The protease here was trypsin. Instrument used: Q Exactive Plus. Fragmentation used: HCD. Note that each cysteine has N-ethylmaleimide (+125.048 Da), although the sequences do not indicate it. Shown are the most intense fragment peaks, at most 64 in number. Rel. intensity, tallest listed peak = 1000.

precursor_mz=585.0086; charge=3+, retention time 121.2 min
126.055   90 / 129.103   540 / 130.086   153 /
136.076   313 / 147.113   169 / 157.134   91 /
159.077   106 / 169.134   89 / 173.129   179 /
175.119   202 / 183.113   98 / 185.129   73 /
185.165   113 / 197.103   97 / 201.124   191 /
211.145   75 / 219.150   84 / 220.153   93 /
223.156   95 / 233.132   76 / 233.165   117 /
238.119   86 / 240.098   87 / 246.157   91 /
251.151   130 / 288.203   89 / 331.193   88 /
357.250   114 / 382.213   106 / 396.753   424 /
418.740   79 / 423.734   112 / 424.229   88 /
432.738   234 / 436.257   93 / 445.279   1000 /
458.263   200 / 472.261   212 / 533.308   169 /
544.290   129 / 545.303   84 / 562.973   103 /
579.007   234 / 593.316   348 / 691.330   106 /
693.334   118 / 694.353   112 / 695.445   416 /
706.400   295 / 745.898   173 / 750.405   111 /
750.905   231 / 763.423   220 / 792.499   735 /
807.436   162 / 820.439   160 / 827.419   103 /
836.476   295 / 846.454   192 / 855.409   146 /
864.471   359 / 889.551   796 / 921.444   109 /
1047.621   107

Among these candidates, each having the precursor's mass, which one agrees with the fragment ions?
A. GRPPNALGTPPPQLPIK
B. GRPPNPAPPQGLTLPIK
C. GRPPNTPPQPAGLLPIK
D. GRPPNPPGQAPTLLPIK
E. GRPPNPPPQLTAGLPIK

A

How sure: 99%
Fragment assignments: 147.113 = y1, 357.250 = y3, 695.445 = y6, 792.499 = y7, 396.753 = y7 2+, 889.551 = y8, 445.279 = y8 2+, 1047.621 = y10, 593.316 = b6, 706.400 = b7, 763.423 = b8, 382.213 = b8 2+, 864.471 = b9, 432.738 = b9 2+, 129.103 = y1-H2O, 130.086 = y1-NH3, 197.103 = b2-NH3, 846.454 = b9-H2O, 423.734 = b9-H2O 2+, 424.229 = b9-NH3 2+, 472.261 = b10-H2O 2+, 836.476 = a9, 579.007 = precursor-H2O 3+, 157.134 = internal AL-CO, 159.077 = internal GT, 185.129 = internal AL, 211.145 = internal LP, 436.257 = internal PPQL, 533.308 = internal PPPQL